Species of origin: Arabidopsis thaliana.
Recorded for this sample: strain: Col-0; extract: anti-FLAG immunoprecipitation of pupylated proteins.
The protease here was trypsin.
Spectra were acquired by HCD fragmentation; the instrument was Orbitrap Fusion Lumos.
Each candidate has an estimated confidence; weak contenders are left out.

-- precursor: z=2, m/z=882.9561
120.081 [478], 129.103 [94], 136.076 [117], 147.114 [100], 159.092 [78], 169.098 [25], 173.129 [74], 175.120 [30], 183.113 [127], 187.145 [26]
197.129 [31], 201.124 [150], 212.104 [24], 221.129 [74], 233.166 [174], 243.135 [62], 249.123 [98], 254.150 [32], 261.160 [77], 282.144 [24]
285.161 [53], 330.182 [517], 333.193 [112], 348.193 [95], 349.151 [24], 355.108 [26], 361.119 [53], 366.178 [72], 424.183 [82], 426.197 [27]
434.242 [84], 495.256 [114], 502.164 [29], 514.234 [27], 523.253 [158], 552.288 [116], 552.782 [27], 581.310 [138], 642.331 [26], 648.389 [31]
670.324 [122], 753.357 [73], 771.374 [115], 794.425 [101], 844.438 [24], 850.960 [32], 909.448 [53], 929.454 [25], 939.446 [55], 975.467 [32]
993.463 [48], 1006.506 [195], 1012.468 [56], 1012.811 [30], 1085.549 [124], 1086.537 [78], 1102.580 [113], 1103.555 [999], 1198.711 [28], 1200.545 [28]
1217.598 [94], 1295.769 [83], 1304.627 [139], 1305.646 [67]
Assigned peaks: {"y1 +K": 147.114, "y2 +W": 333.193, "y3 +T": 434.242, "y4 +F": 581.310, "y6 +NV": 794.425, "y7 +D": 909.448, "y8 +P": 1006.506, "y9 +P": 1103.555, "y10 +N": 1217.598, "y11 +S": 1304.627, "b2 +VT": 201.124, "b3 +F": 348.193, "y1-H2O": 129.103, "y9-H2O": 1085.549, "y9-NH3": 1086.537, "b2-H2O": 183.113, "b3-H2O": 330.182, "a2": 173.129, "internal NP": 212.104, "internal TF-CO": 221.129, "internal FI-CO": 233.166, "internal TF": 249.123, "internal FI": 261.160, "internal NPPD": 424.183, "internal PDNV": 426.197, "internal PPDNV": 523.253, "internal PPDNVF": 670.324, "immonium F": 120.081, "immonium W": 159.092}
Possible peptides: {"VTFISNPPDNVFTWK": "99%"}
Chemical formula: C84H121N19O23; Precursor error: +5.3 ppm; Share of listed intensity explained: 73%; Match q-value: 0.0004; Observed mass: 1763.898 Da